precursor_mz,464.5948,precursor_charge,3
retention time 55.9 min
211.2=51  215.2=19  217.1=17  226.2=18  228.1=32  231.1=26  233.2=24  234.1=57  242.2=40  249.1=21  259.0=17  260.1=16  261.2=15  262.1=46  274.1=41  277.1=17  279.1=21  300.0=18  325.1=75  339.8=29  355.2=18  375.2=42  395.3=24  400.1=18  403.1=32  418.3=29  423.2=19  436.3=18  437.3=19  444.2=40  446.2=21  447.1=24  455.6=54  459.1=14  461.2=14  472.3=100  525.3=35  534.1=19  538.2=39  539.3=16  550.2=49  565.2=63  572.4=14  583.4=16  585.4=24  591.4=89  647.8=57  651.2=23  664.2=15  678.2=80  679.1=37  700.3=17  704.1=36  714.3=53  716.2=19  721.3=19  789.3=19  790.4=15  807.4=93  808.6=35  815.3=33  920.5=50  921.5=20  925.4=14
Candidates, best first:
* PINFLELFRDK (99%)
Mods: none
Monoisotopic mass: 1390.7609 Da
Precursor error: +1.2 ppm
Matched intensity: 46%
Bonds covered: 9 of 10
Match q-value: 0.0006
Protein: Oligopeptide-binding protein OppA (oppA, P24141)
Position in protein: 453-463
Organism: Bacillus subtilis
Observed mass: 1390.763 Da
Termini: one end was not made by the enzyme
Identified fragments: y2 = 262.1, y3 = 418.3, y4 = 565.2, y5 = 678.2, y5^2+ = 339.8, y6 = 807.4, y7 = 920.5, y7^2+ = 461.2, y8^2+ = 534.1, y9^2+ = 591.4, y10^2+ = 647.8, b2 = 211.2, b3 = 325.1, b4 = 472.3, b5 = 585.4, b6 = 714.3, y6-H2O^2+ = 395.3, y5 isotope = 679.1, y7 isotope = 921.5

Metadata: Material from Bacillus subtilis subsp. subtilis NCIB 3610 = ATCC 6051 = DSM 10 was analysed. Proteolytic enzyme: trypsin. The data were collected using HCD fragmentation. Fragments were measured at unit resolution, so match them within 0.5 m/z.